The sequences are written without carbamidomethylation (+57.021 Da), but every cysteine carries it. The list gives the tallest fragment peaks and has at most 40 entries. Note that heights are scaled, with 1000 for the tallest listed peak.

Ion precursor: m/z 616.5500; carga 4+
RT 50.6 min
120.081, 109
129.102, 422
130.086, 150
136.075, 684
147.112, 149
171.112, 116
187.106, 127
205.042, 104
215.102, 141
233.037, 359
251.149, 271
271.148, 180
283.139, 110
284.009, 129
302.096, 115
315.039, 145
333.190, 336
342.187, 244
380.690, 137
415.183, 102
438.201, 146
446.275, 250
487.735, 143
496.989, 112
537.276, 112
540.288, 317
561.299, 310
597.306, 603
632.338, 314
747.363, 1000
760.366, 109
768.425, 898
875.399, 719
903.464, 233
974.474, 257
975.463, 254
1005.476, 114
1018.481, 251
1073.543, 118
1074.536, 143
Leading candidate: NRAPTGYDVVAQTADGVDADLWK selected as M+1 [0.80]; alternatively NRAPTGYDVVAQ[Deamidated]TADGVDADLWK [0.05]
Either deamidation, or the instrument picked a heavier isotope.
From protein: Multivesicular body subunit 12B (MVB12B, Q9H7P6) | Organism: Homo sapiens | Precursor neutral mass: 2462.171 Da (M+1 peak)
Marked peaks for the leading candidate:
  147.112 y1
  333.190 y2
  446.275 y3
  561.299 y4
  632.338 y5
  747.363 y6
  903.464 y8
  1018.481 y9
  271.148 b2
  342.187 b3
  540.288 b5
  597.306 b6
  760.366 b7
  380.690 b7++
  875.399 b8
  438.201 b8++
  974.474 b9
  487.735 b9++
  1073.543 b10
  537.276 b10++
  129.102 y1-H2O
  130.086 y1-NH3
  171.112 int(VA)
  187.106 int(DV-CO)
  215.102 int(DV)
  302.096 int(DAD)
  415.183 int(DADL)
  136.075 imm Y

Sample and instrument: The biological material was derived from Homo sapiens. The proteins had been digested by trypsin. The data were collected using HCD fragmentation.